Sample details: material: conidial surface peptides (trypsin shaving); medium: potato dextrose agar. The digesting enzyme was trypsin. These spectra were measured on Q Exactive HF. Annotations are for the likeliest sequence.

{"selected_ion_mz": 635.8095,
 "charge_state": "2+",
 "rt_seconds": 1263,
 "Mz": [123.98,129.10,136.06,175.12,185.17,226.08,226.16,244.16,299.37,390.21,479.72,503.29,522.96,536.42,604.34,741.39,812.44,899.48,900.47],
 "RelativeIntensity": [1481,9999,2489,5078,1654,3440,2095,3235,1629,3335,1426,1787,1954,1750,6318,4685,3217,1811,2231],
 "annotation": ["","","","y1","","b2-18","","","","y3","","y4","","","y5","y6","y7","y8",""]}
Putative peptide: ENQSAHTISQR 0.99
Modifications: none
Molecular formula: C50H83N19O20
Calculated mass: 1269.6062 Da
Precursor mass error: -1.4 ppm
Intensity explained: 50%
Backbone bonds with an ion: 7 of 10
Observed mass: 1269.604 Da
Order not fixed by the main ion series: E1-Q3, S9-Q10